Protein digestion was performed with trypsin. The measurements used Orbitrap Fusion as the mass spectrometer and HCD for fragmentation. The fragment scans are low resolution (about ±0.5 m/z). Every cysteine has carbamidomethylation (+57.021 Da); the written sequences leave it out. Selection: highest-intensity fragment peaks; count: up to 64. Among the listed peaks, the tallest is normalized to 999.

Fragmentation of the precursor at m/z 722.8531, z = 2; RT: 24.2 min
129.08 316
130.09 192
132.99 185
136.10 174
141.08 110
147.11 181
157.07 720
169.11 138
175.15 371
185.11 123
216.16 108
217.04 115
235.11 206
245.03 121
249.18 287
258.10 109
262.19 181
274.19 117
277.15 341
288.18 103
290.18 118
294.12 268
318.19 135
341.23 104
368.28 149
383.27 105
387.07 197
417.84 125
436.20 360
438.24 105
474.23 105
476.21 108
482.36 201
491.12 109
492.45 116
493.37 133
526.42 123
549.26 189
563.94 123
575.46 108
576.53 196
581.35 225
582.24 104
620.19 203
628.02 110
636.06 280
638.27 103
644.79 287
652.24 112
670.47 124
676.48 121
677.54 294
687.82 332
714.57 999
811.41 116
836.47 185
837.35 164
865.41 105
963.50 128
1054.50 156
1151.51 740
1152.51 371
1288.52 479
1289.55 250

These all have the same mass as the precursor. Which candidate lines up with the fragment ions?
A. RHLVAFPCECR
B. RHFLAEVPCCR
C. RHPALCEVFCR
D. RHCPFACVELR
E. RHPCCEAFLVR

C, RHPALCEVFCR. Matched b and y ions stand at 8 for A, 8 for B, 15 for C, 9 for D and 10 for E.

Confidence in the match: secure
Interpreted peaks:
y1 +R	175.15
y3 +FC	482.36
y4 +V	581.35
y7^2+ +LCE	492.45
y8 +A	1054.50
y9 +P	1151.51
y9^2+	576.53
y10 +H	1288.52
y10^2+	644.79
b2 +RH	294.12
b5 +PAL	575.46
b8 +CEV	963.50
y1-H2O	157.07
y2-NH3	318.19
b2-NH3	277.15
a1	129.08
y4 M+1	582.24
y9 M+1	1152.51
y10 M+1	1289.55